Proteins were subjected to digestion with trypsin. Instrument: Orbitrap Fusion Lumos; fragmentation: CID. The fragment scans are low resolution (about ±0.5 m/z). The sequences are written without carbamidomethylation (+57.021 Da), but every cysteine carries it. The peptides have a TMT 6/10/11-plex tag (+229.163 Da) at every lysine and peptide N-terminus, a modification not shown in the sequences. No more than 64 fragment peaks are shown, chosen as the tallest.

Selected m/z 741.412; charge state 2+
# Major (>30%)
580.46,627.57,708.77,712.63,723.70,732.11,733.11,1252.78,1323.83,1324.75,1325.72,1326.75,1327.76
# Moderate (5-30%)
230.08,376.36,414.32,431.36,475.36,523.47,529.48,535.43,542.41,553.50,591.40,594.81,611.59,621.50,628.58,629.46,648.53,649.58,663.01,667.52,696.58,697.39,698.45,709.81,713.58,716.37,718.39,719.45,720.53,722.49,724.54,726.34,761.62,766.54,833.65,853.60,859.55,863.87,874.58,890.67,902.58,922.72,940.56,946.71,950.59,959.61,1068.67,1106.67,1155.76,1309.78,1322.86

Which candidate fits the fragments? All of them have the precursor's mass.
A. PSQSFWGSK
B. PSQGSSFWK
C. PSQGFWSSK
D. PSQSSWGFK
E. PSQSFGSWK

Chosen: D (PSQSSWGFK).

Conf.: very high
Ions assigned: 376.36: y1 | 414.32: b2 | 523.47: y2 | 542.41: b3 | 580.46: y3 | 629.46: b4 | 698.45: b5-H2O | 716.37: b5 | 732.11: p-H2O++ | 766.54: y4 | 853.60: y5 | 874.58: a6 | 902.58: b6 | 940.56: y6 | 959.61: b7 | 1068.67: y7 | 1106.67: b8 | 1155.76: y8